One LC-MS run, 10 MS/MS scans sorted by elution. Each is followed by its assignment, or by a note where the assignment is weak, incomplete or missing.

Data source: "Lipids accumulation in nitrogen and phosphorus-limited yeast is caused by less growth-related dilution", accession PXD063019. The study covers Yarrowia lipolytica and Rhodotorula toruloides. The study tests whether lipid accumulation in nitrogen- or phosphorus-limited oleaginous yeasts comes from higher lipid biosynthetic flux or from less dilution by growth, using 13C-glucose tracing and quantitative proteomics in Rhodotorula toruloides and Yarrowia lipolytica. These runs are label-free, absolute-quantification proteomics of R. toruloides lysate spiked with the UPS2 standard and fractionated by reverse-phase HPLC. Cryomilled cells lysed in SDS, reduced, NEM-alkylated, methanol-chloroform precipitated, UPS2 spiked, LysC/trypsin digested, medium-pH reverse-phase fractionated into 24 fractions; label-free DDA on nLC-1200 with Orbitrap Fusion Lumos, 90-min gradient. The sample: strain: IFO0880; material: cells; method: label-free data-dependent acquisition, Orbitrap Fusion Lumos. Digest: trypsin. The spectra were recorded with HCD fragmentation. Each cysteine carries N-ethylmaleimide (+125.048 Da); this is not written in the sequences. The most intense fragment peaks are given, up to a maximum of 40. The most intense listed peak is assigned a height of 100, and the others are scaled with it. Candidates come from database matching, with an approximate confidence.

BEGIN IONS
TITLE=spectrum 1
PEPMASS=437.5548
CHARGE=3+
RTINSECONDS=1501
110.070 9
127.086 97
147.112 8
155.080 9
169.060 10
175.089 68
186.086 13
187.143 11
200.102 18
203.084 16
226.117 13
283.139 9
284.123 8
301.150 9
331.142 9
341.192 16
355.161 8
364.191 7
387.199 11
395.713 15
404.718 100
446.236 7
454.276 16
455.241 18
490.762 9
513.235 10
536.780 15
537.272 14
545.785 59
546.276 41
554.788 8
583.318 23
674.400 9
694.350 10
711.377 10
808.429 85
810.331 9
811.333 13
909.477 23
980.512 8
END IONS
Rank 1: AMQATPQELGHK
Posterior probability: 99%
Error: -1.8 ppm; Matched intensity: 72%; Measured neutral mass: 1309.643 Da; Cleavage: one end was not made by the enzyme; Order taken from the database: A1-M2, G10-H11
Peak identities:
- immonium H, 110.070
- y1, 147.112
- a2, 175.089
- int(QA), 200.102
- b2, 203.084
- int(PQ), 226.117
- int(QAT-H2O), 283.139
- int(QAT), 301.150
- b3, 331.142
- y3, 341.192
- int(PQE), 355.161
- y7-H2O++, 395.713
- y7++, 404.718
- y8-H2O++, 446.236
- y4, 454.276
- y8++, 455.241
- y9++, 490.762
- y10-H2O++, 545.785
- y10-NH3++, 546.276
- y10++, 554.788
- y5, 583.318
- y6-NH3, 694.350
- y6, 711.377
- y7, 808.429
- y8, 909.477
- y9, 980.512

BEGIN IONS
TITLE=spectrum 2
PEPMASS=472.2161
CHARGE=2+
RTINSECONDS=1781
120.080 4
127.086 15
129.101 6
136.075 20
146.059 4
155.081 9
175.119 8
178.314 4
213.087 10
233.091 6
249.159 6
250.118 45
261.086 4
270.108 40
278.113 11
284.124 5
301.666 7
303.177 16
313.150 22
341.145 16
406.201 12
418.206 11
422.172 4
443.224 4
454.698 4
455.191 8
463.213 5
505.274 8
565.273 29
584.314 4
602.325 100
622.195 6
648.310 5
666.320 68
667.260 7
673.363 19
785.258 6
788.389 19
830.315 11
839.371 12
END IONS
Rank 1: NYTFDGAR
Posterior probability: 99%
Error: -2.0 ppm; Matched intensity: 38%; Measured neutral mass: 942.418 Da; Cleavage: one end was not made by the enzyme; Order taken from the database: N1-Y2, G6-A7
Peak identities:
- immonium F, 120.080
- immonium Y, 136.075
- y1, 175.119
- a2, 250.118
- b2-NH3, 261.086
- b2, 278.113
- y3, 303.177
- y4, 418.206
- precursor-H2O++, 463.213
- y5, 565.273
- y6-H2O, 648.310
- y6, 666.320

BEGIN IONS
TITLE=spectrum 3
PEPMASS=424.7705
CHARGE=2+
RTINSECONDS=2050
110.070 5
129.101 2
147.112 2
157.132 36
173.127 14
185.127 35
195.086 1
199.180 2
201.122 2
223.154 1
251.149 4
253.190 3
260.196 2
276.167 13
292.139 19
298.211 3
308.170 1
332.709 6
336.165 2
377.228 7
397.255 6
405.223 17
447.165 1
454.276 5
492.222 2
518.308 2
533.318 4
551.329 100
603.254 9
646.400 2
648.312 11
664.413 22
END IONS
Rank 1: ALIPGHIK
Posterior probability: 99%
Error: -1.8 ppm; Matched intensity: 82%; Measured neutral mass: 847.526 Da; Cleavage: one end was not made by the enzyme; Order taken from the database: A1-L2
Peak identities:
- immonium H, 110.070
- y1-H2O, 129.101
- y1, 147.112
- a2, 157.132
- b2, 185.127
- int(GH), 195.086
- int(HI-CO), 223.154
- int(HI), 251.149
- y2, 260.196
- y5++, 276.167
- int(PGH), 292.139
- b3, 298.211
- int(GHI), 308.170
- y6++, 332.709
- y3, 397.255
- int(IPGH), 405.223
- y4, 454.276
- y5, 551.329
- y6, 664.413

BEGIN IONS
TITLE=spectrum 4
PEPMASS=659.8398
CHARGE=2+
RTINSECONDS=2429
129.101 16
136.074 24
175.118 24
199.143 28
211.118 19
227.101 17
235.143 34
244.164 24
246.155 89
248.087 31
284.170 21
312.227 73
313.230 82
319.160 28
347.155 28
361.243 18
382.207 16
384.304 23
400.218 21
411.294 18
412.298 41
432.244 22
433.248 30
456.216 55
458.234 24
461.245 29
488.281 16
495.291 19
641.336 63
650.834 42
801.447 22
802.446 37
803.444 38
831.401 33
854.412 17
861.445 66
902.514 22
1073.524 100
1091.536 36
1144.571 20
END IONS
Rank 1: ARTEPFELEAR
Posterior probability: 99%
Error: -2.0 ppm; Matched intensity: 34%; Measured neutral mass: 1317.665 Da; Cleavage: one end was not made by the enzyme; Order taken from the database: A1-R2, T3-E4, P5-E7, L8-E9
Peak identities:
- y1, 175.118
- b2-NH3, 211.118
- y2, 246.155
- b4, 458.234
- y4, 488.281
- precursor-H2O++, 650.834
- b7, 831.401
- y7, 861.445
- b9, 1073.524
- y9, 1091.536
- b10, 1144.571

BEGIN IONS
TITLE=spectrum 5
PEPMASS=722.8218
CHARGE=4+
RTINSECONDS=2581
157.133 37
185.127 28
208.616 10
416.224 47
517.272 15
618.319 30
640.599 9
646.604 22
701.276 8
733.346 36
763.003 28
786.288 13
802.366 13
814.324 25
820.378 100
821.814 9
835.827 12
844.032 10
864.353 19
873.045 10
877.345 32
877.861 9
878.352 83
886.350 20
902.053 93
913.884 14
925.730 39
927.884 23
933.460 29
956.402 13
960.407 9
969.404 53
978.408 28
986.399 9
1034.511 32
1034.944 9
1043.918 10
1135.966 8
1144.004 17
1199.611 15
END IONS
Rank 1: LASSNEPSSSSSASAPEQVTISDTTPSGR with a calcium ion in place of two protons (+37.947 Da) (unlocalised)
Posterior probability: 40%
Other contenders: something else 60%
Measured neutral mass: 2887.258 Da
Peak identities:
- a2, 157.133
- b2, 185.127
- y4++, 208.616
- y4, 416.224
- y5, 517.272
- y6, 618.319
- y7, 733.346
- y8-H2O, 802.366
- y8, 820.378
- y9, 933.460
- y10, 1034.511
- y23++, 1144.004

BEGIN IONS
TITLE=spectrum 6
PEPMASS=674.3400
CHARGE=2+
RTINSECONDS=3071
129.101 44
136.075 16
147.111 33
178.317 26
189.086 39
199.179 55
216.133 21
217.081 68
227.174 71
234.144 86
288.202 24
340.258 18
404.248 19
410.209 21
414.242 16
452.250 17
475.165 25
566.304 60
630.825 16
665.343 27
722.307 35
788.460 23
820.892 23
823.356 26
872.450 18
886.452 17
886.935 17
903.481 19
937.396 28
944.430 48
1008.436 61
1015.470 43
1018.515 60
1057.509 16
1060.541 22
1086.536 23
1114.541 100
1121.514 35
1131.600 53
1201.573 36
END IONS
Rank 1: SEIDDLRDAVSK
Posterior probability: 99%
Error: -1.7 ppm; Matched intensity: 61%; Protein: BY PROTMAP: gi|472587738|gb|EMS25234.1| ATP-dependent metalloendopeptidase [Rhodosporidium toruloides NP11] gi|647398798|emb|CDR43032.1| RHTO0S07e06942g1_1 [Rhodosporidium toruloides] (FGENESH: predicted gene_7.218, A0A0K3CH93); Measured neutral mass: 1346.665 Da; Cleavage: one end was not made by the enzyme; Order taken from the database: L6-D8
Peak identities:
- y1-H2O, 129.101
- y1, 147.111
- a2, 189.086
- y2-H2O, 216.133
- b2, 217.081
- y2, 234.144
- y4, 404.248
- y8++, 452.250
- y10++, 566.304
- y11++, 630.825
- precursor-H2O++, 665.343
- y7, 788.460
- y8-NH3, 886.452
- y8, 903.481
- b8, 944.430
- b9, 1015.470
- y9, 1018.515
- a10, 1086.536
- b10, 1114.541
- y10, 1131.600
- b11, 1201.573

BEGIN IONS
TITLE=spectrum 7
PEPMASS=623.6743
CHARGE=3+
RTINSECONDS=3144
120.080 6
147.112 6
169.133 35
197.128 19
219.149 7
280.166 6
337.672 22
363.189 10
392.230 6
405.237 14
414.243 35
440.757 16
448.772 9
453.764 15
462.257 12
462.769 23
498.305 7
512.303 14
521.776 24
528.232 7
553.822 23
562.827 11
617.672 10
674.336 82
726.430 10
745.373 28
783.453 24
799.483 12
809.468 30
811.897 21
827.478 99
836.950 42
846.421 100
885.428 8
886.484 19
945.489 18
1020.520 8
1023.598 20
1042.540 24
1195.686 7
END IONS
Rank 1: PVIRPYTPVTAPDVTDK
Posterior probability: 99%
Error: -1.8 ppm; Matched intensity: 87%; Measured neutral mass: 1868.001 Da; Order taken from the database: I3-Y6, P12-D13, T15-D16
Peak identities:
- y1, 147.112
- a2, 169.133
- b2, 197.128
- y6++, 337.672
- y3, 363.189
- b7-H2O++, 405.237
- b7++, 414.243
- b8-H2O++, 453.764
- y4, 462.257
- b8++, 462.769
- b9++, 512.303
- y10++, 521.776
- int(PDVTD), 528.232
- b10-H2O++, 553.822
- b10++, 562.827
- precursor-H2O+++, 617.672
- y6, 674.336
- b6, 726.430
- y7, 745.373
- a7, 799.483
- b7-H2O, 809.468
- b7, 827.478
- y15++, 836.950
- y8, 846.421
- y16++, 886.484
- y9, 945.489
- b9, 1023.598
- y10, 1042.540
- b11, 1195.686

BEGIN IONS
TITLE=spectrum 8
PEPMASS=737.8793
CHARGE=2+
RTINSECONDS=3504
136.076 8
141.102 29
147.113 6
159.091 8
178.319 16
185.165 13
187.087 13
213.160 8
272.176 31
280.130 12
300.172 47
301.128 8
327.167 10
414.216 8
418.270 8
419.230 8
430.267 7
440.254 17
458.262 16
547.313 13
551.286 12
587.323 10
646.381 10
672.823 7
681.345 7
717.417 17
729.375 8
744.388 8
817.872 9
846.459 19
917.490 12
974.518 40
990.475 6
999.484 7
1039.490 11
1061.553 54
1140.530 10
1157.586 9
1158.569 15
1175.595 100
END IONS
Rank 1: LWNSGAEAVEASIK
Posterior probability: 99%
Error: -1.6 ppm; Matched intensity: 66%; Measured neutral mass: 1473.744 Da; Cleavage: one end was not made by the enzyme; Order taken from the database: A11-I13
Peak identities:
- y1, 147.113
- immonium W, 159.091
- a2, 272.176
- b2, 300.172
- b3, 414.216
- y4, 418.270
- y5, 547.313
- y6, 646.381
- y13-NH3++, 672.823
- y13++, 681.345
- y7, 717.417
- precursor-NH3++, 729.375
- y8, 846.459
- y9, 917.490
- y10, 974.518
- b10-H2O, 1039.490
- y11, 1061.553
- y12-H2O, 1157.586
- y12-NH3, 1158.569
- y12, 1175.595

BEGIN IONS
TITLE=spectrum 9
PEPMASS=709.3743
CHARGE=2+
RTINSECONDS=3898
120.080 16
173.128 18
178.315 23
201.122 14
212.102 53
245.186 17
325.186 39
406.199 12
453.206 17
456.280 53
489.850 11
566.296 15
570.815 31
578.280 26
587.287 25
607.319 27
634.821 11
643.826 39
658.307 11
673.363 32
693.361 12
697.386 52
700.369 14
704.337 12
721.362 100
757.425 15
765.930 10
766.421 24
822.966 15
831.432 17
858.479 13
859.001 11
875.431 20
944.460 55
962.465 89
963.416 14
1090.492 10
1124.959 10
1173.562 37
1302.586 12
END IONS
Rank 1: GALHDLNPGSPNLL
Posterior probability: 90%
Error: -1.5 ppm; Matched intensity: 68%; Measured neutral mass: 1416.734 Da; Cleavage: one end was not made by the enzyme; Order taken from the database: G1-L6, P8-G9, P11-N12
Peak identities:
- int(NP), 212.102
- y2, 245.186
- int(LNP), 325.186
- int(PGSPN), 453.206
- y4, 456.280
- int(PGSPNL), 566.296
- b12-H2O++, 578.280
- b12++, 587.287
- b6, 607.319
- b13-H2O++, 634.821
- b13++, 643.826
- y7, 697.386
- precursor-H2O++, 700.369
- b7-NH3, 704.337
- b7, 721.362
- b9, 875.431
- b10-H2O, 944.460
- b10, 962.465
- b12, 1173.562

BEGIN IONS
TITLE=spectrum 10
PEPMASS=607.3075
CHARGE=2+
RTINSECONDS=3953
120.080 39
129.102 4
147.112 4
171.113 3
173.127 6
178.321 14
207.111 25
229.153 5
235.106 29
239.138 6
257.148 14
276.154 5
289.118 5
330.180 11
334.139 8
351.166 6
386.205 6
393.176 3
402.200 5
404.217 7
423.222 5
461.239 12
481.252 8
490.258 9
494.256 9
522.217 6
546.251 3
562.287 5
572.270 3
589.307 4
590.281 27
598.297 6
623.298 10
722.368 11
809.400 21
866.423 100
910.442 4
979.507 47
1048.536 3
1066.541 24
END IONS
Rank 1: FSIGSVEAFEK
Posterior probability: 99%
Error: -1.8 ppm; Matched intensity: 71%; Measured neutral mass: 1212.600 Da; Cleavage: one end was not made by the enzyme; Order taken from the database: none
Peak identities:
- immonium F, 120.080
- y1-H2O, 129.102
- y1, 147.112
- int(IG), 171.113
- a2, 207.111
- b2, 235.106
- y2, 276.154
- b3-H2O, 330.180
- y3, 423.222
- y9-H2O++, 481.252
- y9++, 490.258
- y4, 494.256
- precursor-H2O++, 598.297
- y5, 623.298
- y6, 722.368
- y7, 809.400
- y8, 866.423
- y9, 979.507
- y10-H2O, 1048.536
- y10, 1066.541